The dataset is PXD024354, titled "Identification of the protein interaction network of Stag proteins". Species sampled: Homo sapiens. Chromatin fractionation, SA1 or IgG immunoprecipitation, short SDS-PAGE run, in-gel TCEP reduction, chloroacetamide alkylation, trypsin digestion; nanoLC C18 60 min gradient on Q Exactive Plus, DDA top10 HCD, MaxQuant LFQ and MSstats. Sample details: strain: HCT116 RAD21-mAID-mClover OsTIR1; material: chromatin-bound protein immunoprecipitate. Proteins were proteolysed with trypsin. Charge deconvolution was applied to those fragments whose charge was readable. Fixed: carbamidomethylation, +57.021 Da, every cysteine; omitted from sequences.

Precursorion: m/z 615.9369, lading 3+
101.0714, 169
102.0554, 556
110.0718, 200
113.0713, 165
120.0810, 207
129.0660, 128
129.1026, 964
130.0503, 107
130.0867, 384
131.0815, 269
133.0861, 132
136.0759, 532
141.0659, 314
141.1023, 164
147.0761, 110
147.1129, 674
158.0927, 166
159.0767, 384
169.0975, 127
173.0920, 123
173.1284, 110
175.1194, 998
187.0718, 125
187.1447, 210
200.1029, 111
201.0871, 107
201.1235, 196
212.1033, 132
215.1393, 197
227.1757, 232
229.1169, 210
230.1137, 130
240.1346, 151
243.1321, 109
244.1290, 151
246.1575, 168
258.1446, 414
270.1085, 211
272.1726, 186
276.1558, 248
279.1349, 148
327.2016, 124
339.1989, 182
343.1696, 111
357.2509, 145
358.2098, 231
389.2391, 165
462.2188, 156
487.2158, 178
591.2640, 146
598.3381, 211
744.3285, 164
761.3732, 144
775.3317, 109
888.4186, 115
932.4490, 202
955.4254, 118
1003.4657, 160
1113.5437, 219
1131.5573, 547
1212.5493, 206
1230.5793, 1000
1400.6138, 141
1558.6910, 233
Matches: {"GTEASSGTEAATGLEGEEK plus a sodium ion in place of a proton (+21.982 Da), site not determined": "90%"}
Organism: Homo sapiens
What each peak is:
ion	m/z
imm E	102.0554
y1-H2O	129.1026
y1-NH3	130.0867
a2	131.0815
b2-H2O	141.0659
y1	147.1129
b2	159.0767
int. ATG-H2O	212.1033
int. ATG	230.1137
int. AAT	244.1290
y2-H2O	258.1446
b3-H2O	270.1085
y2	276.1558
y4	462.2188
y5	591.2640
y15^2+	744.3285
y7	761.3732
y14	1400.6138
y16	1558.6910